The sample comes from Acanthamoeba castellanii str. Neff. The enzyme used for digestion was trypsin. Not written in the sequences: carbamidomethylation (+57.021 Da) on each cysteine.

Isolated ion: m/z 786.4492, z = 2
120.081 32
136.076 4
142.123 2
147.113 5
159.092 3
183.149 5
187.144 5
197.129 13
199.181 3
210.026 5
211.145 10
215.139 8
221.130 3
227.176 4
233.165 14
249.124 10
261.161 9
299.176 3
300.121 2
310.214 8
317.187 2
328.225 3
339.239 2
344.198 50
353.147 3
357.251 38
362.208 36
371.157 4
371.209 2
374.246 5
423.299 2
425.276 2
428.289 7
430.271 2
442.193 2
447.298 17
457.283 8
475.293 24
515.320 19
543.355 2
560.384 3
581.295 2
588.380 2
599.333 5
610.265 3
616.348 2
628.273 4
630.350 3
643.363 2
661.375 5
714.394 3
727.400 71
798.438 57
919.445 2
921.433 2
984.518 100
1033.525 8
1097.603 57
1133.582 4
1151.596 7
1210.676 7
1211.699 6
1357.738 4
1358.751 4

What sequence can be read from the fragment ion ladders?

The neutral mass calculated from the precursor m/z 786.4492 and charge 2+ is 1570.884 Da.

y-ion series, C-terminus onward, starting at 19.018 (water plus a proton):
y1 147.113: +128.095 = K
y3 357.251: +210.138 = a gap that may be L/I + P (this step gives no order)
y4 428.289: +71.038 = A
y5 515.320: +87.031 = S
y6 630.350: +115.030 = D
y7 727.400: +97.050 = P
y8 798.438: +71.038 = A
y9 984.518: +186.080 = W
y10 1097.603: +113.085 = L/I
y11 1210.676: +113.073 = L/I
From the final y ion to the full peptide (MH+): 361.22 = an unresolved gap

The b series goes from the N-terminus, and its starting value is a proton (1.007):
b2 215.139: +214.132 = a gap that may be L/I + T (this step gives no order)
b3 362.208: +147.069 = F
b4 475.293: +113.085 = L/I
b5 588.380: +113.087 = L/I

Result: <gap 214.132>FLLWAPDSA<gap 210.138>K, incomplete where a mass is shown. L = Leu or Ile.

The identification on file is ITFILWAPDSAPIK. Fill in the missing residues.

Gap 214.132 -> IT (214.132)
Gap 210.138 -> PI (210.137)
Its calculated mass is 1570.876 Da, and the precursor gives 1570.884.

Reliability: 99%
Interpreted peaks:
147.11	y1
357.25	y3
428.29	y4
515.32	y5
630.35	y6
727.40	y7
798.44	y8
984.52	y9
1097.60	y10
1210.68	y11
215.14	b2
362.21	b3
475.29	b4
588.38	b5
339.24	y3-H2O
197.13	b2-H2O
344.20	b3-H2O
457.28	b4-H2O
187.14	a2
447.30	a4
560.38	a5
183.15	PI-CO internal
199.18	IL-CO internal
211.15	PI internal
221.13	TF-CO internal
227.18	IL internal
233.17	FI-CO internal
249.12	TF internal
261.16	FI internal
300.12	PDS internal
371.16	APDS internal
371.21	LWA internal
374.25	FIL internal
581.30	PDSAPI internal
120.08	F immonium
159.09	W immonium